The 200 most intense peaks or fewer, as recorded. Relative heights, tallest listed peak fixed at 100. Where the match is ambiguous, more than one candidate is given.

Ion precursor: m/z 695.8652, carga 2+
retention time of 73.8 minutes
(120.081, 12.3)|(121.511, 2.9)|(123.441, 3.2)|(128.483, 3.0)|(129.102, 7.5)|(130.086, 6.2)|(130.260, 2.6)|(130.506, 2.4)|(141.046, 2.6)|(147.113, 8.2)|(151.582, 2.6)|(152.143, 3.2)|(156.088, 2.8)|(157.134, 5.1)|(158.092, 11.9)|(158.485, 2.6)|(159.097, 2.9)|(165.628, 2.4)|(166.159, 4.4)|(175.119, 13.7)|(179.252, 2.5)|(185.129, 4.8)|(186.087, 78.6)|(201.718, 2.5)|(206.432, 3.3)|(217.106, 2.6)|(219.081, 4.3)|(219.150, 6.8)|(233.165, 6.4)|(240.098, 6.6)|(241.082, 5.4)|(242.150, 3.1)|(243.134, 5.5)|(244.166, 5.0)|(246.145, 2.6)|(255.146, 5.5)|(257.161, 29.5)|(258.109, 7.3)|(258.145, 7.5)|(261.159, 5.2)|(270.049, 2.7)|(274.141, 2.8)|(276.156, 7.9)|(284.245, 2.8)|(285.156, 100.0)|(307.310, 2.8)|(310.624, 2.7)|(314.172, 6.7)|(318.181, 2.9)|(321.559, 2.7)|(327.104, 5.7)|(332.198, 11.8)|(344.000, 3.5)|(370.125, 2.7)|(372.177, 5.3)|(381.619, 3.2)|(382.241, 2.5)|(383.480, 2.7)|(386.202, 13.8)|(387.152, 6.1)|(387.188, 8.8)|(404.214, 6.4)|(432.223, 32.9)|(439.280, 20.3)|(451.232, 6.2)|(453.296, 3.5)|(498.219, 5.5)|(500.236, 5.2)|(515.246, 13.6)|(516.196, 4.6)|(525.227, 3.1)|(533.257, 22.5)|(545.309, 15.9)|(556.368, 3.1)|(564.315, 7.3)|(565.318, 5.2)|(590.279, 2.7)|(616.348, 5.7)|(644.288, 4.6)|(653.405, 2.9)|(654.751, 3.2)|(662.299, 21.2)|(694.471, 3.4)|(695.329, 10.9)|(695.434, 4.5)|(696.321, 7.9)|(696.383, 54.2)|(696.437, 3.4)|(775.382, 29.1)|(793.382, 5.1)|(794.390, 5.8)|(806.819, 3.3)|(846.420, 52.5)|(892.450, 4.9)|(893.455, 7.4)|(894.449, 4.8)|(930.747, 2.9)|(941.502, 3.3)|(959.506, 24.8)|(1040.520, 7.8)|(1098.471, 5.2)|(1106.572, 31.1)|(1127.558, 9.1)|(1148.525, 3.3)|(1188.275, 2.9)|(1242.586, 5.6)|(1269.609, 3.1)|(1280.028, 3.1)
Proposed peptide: (carb)-AAVFLALEEQEK
P(correct): 0.99
Elemental formula: C62H99N15O21 | Calculated monoisotopic mass: 1389.7140 Da | Explained intensity: 65% | Backbone bonds with an ion: 10 of 11 | Protein: Centrosomal protein 43 (CEP43, O95684) | Location: 39-50 | Taxon: Homo sapiens | Neutral mass: 1389.716 Da
Peak labels: 147.113 y1, 276.156 y2, 404.214 y3, 533.257 y4, 662.299 y5, 775.382 y6, 846.420 y7, 959.506 y8, 1106.572 y9, 186.087 b2, 285.156 b3, 432.223 b4, 545.309 b5, 616.348 b6, 129.102 y1-H2O, 130.086 y1-NH3, 258.145 y2-H2O, 386.202 y3-H2O, 387.188 y3-NH3, 515.246 y4-H2O, 644.288 y5-H2O, 941.502 y8-H2O, 158.092 a2, 257.161 a3, 157.134 int LA-CO, 185.129 int LA, 233.165 int FL-CO, 240.098 int EQ-H2O, 243.134 int LE, 258.109 int EQ, 261.159 int FL, 314.172 int ALE, 318.181 int AVF, 332.198 int FLA, 372.177 int LEE, 387.152 int EEQ, 500.236 int LEEQ, 516.196 int EEQE, 120.081 immonium F, 159.097 a2 M+1

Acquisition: Organism of origin: Homo sapiens. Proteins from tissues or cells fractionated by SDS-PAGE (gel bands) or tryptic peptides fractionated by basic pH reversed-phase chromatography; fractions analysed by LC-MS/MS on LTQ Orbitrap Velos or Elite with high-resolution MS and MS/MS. Experimental condition: clinical group: histologically normal; time: adult; material: CD4+ T cells; extract: basic reversed-phase peptide fractionation; method: basic reversed-phase fractionation, LTQ Orbitrap Elite; fraction: 09. Digestion was done with trypsin. Spectra were acquired by HCD fragmentation.